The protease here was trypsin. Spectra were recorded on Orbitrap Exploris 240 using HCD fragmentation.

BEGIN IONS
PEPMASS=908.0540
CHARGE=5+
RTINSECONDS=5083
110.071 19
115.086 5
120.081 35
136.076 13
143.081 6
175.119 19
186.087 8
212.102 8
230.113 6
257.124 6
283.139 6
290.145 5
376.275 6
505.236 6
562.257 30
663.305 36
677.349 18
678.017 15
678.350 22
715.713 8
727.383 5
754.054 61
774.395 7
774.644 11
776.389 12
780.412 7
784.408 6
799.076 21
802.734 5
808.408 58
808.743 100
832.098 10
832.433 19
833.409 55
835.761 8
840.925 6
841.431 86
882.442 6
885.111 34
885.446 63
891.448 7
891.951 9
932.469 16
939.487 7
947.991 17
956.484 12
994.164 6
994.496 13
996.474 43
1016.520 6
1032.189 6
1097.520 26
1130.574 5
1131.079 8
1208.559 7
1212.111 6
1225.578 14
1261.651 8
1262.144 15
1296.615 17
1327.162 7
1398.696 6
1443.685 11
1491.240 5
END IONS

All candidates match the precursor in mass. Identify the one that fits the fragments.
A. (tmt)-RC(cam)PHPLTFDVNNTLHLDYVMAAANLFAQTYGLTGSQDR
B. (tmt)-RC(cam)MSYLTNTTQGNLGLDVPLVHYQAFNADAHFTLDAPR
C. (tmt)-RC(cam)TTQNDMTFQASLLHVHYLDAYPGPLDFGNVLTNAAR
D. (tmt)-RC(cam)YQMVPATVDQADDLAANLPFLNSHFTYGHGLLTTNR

Choose A, (tmt)-RC(cam)PHPLTFDVNNTLHLDYVMAAANLFAQTYGLTGSQDR. Number of matched b and y ions: 30 for A, 4 for B, 3 for C and 2 for D.

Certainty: 0.99
Marked peaks: 808.743 b18(3+) isotope, 841.431 b19(3+), 885.446 b20(3+) isotope, 754.054 b17(3+), 808.408 b18(3+), 833.409 y8, 996.474 y9, 663.305 y6, 120.081 imm F, 885.111 b20(3+), 562.257 y5, 1097.520 y10, 678.350 b15(3+) isotope, 110.071 imm H, 175.119 y1, 677.349 b9(2+), 947.991 b14(2+), 1296.615 y12, 932.469 b22(3+), 1262.144 b19(2+) isotope, 678.017 b15(3+), 1225.578 y11, 994.496 b24(3+) isotope, 136.076 imm Y, 776.389 y7, 1443.685 y13, 891.951 b13(2+) isotope, 1131.079 b17(2+) isotope, 212.102 int. QT-H2O, 186.087 int. AN, 715.713 b16(3+), 1261.651 b19(2+), 1208.559 y11-NH3, 780.412 b4, 939.487 b14-NH3(2+), 1327.162 b20(2+), 891.448 b13(2+), 1212.111 b18(2+), 257.124 int. AAN, 230.113 int. QT, 143.081 int. AA, 882.442 b13-H2O(2+), 994.164 b24(3+), 505.236 y4, 1016.520 b15(2+), 840.925 b12(2+), 1130.574 b17(2+), 115.086 int. AA-CO, 290.145 y2